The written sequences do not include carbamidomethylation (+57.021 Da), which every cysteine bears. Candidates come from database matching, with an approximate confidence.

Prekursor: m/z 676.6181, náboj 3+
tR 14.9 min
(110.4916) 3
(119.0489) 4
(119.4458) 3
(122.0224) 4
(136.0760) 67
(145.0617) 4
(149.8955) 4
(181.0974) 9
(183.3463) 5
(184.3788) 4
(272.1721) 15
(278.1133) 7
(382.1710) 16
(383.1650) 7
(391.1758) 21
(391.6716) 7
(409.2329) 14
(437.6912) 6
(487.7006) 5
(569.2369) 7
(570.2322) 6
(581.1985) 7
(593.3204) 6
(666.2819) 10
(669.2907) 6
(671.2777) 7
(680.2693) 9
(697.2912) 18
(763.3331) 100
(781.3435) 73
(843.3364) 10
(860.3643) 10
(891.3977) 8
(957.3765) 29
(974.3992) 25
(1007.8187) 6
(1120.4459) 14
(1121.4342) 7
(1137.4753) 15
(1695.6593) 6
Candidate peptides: no reliable match
Observed mass: 2026.832 Da

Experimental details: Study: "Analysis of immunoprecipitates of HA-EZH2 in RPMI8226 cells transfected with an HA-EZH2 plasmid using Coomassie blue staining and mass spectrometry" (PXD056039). Sample origin: Homo sapiens. Anti-HA immunoprecipitation from HA-EZH2-transfected RPMI8226 cells; SDS-PAGE, Coomassie-stained bands excised, reduced/alkylated, trypsin digested; nano-LC-MS/MS on LTQ Orbitrap with 1100 HPLC. The sample was digested using trypsin. MS/MS on LTQ Orbitrap, fragmentation by HCD.